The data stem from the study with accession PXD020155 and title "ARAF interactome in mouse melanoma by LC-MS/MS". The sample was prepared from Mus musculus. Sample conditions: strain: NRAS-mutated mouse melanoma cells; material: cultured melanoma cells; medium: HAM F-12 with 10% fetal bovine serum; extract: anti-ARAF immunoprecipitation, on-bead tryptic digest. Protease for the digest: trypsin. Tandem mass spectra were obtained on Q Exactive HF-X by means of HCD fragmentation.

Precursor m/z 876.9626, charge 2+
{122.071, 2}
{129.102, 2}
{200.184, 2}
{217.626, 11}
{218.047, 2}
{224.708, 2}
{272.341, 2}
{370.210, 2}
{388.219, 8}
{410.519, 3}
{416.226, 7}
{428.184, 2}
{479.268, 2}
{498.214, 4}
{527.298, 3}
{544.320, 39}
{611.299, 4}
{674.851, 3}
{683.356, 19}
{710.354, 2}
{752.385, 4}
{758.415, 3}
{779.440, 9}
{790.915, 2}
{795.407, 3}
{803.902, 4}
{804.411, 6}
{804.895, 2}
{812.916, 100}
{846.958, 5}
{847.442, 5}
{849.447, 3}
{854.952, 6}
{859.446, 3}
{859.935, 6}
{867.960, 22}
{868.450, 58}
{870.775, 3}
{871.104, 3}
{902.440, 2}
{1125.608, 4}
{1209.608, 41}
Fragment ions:
ion	m/z
y4	388.219
y5	544.320
y7	758.415
b5	498.214
b6	611.299
b7	710.354
b11	1209.608
b12^2	683.356
b15^2	803.902
y1-18	129.102
y4-18	370.210
y5-17	527.298
y10-17	1125.608
y14-17^2	804.411
b8-17	849.447
b12-17^2	674.851
b15-17^2	795.407
parent-18^2	867.960
parent-17^2	868.450
Putative peptide: AGMTHIVREVDRPGSK
Assignment confidence: high
Error: +0.3 ppm
Intensity explained: 56%
Bond coverage: 7 of 15
Taxon: Mus musculus
Neutral mass: 1751.911 Da